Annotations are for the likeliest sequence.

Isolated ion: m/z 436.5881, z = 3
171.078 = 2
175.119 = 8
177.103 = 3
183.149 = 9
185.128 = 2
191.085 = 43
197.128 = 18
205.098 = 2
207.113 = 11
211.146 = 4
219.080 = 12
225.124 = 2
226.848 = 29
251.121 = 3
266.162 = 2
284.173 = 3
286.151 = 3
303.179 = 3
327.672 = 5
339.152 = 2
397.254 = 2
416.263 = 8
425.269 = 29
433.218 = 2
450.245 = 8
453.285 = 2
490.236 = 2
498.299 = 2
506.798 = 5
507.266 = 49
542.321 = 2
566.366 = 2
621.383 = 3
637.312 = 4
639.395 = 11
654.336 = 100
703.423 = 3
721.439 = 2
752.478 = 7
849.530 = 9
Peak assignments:
y2 284.17
y3 397.25
y5 639.40
y6 752.48
y7 849.53
y7^2 425.27
y8^2 506.80
y9^2 542.32
b2 225.12
y2-H2O 266.16
b2-H2O 207.11
a2 197.13
int PINK 453.29
int PINKL 566.37
int PINKLH 703.42
ID: [-17.0265]-QLAYPINKLHK
Assignment confidence: 99%
Next best: none found
Modifications: cyclisation to pyroglutamate on the N-terminus; Monoisotopic mass: 1306.7398 Da; Error: +2.1 ppm; Matched intensity: 26%; Bond coverage: 7 of 10; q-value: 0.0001; Protein: Small ribosomal subunit protein bS6 (rpsF, P0A4D1); Location: 46-56; Species: Escherichia coli; Precursor neutral mass: 1306.742 Da; Stretches of unproven order: Q1-L2, N7-K8, H10-K11

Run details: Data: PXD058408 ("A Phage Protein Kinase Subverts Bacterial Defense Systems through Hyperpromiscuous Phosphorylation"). The sample was prepared from Escherichia coli. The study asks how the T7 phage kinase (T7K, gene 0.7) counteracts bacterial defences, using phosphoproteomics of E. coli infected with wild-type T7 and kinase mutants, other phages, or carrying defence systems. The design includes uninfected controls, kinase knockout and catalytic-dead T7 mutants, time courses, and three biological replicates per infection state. Sample details: material: cells. Digested with trypsin. Which fragmentation method? HCD.